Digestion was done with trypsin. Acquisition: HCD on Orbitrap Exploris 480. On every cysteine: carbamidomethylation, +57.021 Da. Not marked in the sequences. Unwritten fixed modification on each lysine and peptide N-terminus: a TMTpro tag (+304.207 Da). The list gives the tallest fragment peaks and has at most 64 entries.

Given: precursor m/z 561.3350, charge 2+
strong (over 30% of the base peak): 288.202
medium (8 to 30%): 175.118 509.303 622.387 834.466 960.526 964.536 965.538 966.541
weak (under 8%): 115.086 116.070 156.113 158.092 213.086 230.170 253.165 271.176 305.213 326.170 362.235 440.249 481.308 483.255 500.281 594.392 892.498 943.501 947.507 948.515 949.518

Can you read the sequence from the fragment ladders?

With m/z 561.3350 and charge 2+, the precursor has a neutral mass of 1120.655 Da.

y-ion ladder, read starting at the C-terminus, from H2O plus a proton (19.018):
y1 175.118: +156.100 = R
y2 288.202: +113.084 = L/I
y4 500.281: +212.079 = a mass that would fit D + P
Difference between MH+ and the last y ion: 621.38 = an unresolved gap

b series, read from the N-terminus, beginning at a proton (1.007):
b1 362.235: +361.228 = G with the terminal +304.21
b2 509.303: +147.068 = F
b3 622.387: +113.084 = L/I
b5 834.466: +212.079 = a mass that would fit D + P
The whole peptide (MH+ - H2O) lies 269.19 above the last b ion, matching a mass that would fit L/I + R

Combined: GFL[212.079 Da]LR. These steps give only the mass of each gap. L stands for leucine or isoleucine, which have the same mass.

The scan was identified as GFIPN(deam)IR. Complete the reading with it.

PN(deam) weighs 212.080, for the gap of 212.079.
The whole peptide comes to 1120.657 Da, against 1120.655 measured.

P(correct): 99%
Peak annotations: 158.09 y(1)-NH3, 175.12 y(1), 213.09 int(PN(deam)), 271.18 y(2)-NH3, 288.20 y(2), 305.21 tag ion, 326.17 int(IPN(deam)), 362.24 b(1), 481.31 a(2), 483.26 y(4)-NH3, 500.28 y(4), 509.30 b(2), 594.39 a(3), 622.39 b(3), 834.47 b(5)